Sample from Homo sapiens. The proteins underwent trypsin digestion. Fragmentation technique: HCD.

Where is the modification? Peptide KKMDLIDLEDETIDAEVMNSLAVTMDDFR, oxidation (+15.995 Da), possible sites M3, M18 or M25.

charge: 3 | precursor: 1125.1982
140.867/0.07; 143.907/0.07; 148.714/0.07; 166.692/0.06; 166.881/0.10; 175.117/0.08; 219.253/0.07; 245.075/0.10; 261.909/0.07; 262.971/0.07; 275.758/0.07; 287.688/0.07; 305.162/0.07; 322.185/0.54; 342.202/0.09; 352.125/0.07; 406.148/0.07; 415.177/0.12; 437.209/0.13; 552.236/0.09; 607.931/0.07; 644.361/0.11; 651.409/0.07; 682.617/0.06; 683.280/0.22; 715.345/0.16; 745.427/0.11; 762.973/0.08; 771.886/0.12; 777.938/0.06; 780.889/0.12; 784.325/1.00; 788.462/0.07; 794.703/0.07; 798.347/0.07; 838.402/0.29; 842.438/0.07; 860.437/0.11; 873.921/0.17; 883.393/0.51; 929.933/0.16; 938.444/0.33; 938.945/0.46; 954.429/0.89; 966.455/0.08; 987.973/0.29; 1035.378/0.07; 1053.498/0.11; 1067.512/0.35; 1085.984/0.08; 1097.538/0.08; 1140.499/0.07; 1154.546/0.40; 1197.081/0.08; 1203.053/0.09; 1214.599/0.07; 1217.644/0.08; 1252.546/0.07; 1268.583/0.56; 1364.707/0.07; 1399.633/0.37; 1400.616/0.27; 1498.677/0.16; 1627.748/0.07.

Ion(s) b(16)^2 at 938.444, b(17)^2 at 987.973 and y(12) at 1399.633: match for M3, no match for M18. Take y(6) at 784.325, y(8) at 954.429 and y(11) at 1268.583: this evidence fits M3 and not M25. Result: site M3, KKM[Oxidation]DLIDLEDETIDAEVMNSLAVTMDDFR.

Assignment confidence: 99%
Annotated peaks:
y(1)	175.117
internal ED	245.075
y(2)-NH3	305.162
y(2)	322.185
internal DLI	342.202
internal DAEV	415.177
y(3)	437.209
y(4)	552.236
y(5)	683.280
b(12)-H2O^2	715.345
b(6)	745.427
b(13)-H2O^2	771.886
b(13)^2	780.889
y(6)	784.325
b(14)^2	838.402
b(7)-H2O	842.438
b(15)^2	873.921
y(7)	883.393
b(16)-NH3^2	929.933
b(16)^2	938.444
b(16)^2 M+1	938.945
y(8)	954.429
b(17)^2	987.973
b(18)^2	1053.498
y(9)	1067.512
y(10)	1154.546
y(11)	1268.583
y(12)	1399.633
y(13)	1498.677
y(14)	1627.748